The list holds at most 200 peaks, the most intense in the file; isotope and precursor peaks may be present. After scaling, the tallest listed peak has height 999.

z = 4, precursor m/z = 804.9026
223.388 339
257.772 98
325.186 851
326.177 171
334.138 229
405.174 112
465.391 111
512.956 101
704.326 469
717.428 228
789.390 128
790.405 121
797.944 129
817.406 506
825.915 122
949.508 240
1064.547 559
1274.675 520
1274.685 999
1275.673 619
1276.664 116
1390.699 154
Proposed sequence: FADALDAIPLNLAENAGMDPIDTMTELRAK [90%]
Elemental formula: C139H226N36O47S2 | Monoisotopic mass: 3215.5843 Da | Mass error: -0.9 ppm | Protein's organism: Nitrososphaera viennensis | Precursor neutral mass: 3215.581 Da
Peak labels: 717.428 = y6+; 949.508 = y8+; 1064.547 = y9+; 1274.675 = y11+; 789.390 = y14++; 334.138 = b3+; 405.174 = b4+; 704.326 = b7+; 817.406 = b8+; 325.186 = internal-PLN; 1275.673 = y11+ isotope

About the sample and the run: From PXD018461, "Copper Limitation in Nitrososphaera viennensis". The sample is from Nitrososphaera viennensis EN76. The protein sample was treated with trypsin for digestion. Instrument for these spectra: Q Exactive Plus. These are deconvoluted peaks, so an ion of higher charge, the precursor included, can appear at its 1+ m/z.